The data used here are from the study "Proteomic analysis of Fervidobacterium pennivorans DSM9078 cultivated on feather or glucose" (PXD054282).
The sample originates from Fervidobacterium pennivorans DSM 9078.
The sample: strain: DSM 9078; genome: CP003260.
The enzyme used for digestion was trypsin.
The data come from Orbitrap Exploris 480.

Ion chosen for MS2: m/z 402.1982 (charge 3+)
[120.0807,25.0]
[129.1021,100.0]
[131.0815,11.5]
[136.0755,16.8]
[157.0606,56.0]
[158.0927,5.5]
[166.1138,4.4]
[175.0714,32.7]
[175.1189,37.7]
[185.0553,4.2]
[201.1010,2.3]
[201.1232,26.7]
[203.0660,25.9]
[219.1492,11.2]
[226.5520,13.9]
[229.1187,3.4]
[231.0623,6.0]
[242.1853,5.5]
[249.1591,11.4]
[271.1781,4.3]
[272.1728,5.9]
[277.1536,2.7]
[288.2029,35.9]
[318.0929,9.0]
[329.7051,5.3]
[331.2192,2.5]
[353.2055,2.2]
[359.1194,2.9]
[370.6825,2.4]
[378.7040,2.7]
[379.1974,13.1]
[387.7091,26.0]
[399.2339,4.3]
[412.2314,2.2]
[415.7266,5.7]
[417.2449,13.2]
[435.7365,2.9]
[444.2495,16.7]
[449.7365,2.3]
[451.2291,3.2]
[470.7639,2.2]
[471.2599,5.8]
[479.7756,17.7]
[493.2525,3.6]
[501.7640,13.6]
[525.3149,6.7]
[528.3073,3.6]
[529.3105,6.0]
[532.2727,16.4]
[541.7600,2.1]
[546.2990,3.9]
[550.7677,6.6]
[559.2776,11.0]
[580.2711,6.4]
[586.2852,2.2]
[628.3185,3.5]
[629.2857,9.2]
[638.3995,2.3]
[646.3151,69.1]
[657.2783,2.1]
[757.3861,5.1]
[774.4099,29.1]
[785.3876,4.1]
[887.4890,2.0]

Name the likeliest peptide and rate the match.
SDDLKNDELR
Probability correct: 99%

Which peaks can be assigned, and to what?
175.12 is y1; 288.20 is y2; 417.24 is y3; 532.27 is y4; 646.32 is y5; 774.41 is y6; 387.71 is y6++; 887.49 is y7; 444.25 is y7++; 501.76 is y8++; 203.07 is b2; 318.09 is b3; 559.28 is b5; 158.09 is y1-NH3; 271.18 is y2-NH3; 399.23 is y3-H2O; 629.29 is y5-NH3; 757.39 is y6-NH3; 378.70 is y6-H2O++; 379.20 is y6-NH3++; 435.74 is y7-NH3++; 493.25 is y8-NH3++; 550.77 is y9-NH3++; 185.06 is b2-H2O; 175.07 is a2; 201.12 is internal DL-CO; 229.12 is internal DL; 231.06 is internal DD; 242.19 is internal LK; 359.12 is internal NDE

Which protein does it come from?
ABC-type sugar transport system, periplasmic component (Ferpe_0452, H9UAP9), residues 231 to 240.